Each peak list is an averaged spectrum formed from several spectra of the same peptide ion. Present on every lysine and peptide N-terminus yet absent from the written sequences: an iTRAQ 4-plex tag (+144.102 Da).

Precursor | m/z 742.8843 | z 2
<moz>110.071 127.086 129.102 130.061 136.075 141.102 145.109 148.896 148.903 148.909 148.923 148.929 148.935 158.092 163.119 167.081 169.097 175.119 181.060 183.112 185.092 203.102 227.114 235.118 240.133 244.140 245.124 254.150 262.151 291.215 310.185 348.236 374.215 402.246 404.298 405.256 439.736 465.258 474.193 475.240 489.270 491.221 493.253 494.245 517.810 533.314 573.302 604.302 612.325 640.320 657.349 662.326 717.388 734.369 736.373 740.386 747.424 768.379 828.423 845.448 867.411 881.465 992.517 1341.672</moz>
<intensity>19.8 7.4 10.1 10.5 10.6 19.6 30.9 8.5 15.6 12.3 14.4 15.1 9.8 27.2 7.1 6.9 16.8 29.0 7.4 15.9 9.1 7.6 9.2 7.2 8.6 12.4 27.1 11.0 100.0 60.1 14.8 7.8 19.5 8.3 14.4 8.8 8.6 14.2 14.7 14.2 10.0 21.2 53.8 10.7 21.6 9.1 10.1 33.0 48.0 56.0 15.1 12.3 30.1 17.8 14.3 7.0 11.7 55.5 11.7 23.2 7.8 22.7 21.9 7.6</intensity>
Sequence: FSNFQIINDSR
Confidence in the match: high
Monoisotopic mass: 1483.7541 Da | Explained intensity: 56% | Bonds covered: 7 of 10 | Order taken from the database: F1-N3, N8-D9
Matched peaks: 175.119: y1+ | 262.151: y2+ | 491.221: y4+ | 604.302: y5+ | 717.388: y6+ | 845.448: y7+ | 992.517: y8+ | 493.253: b3+ | 640.320: b4+ | 768.379: b5+ | 881.465: b6+ | 158.092: y1-NH3+ | 244.140: y2-H2O+ | 245.124: y2-NH3+ | 474.193: y4-NH3+ | 828.423: y7-NH3+ | 475.240: b3-H2O+ | 465.258: a3+ | 612.325: a4+ | 740.386: a5+ | 734.369: p-NH3++ | 145.109: cleaved tag

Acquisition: Material from Plasmodium falciparum was analysed. Fragmentation was carried out by HCD.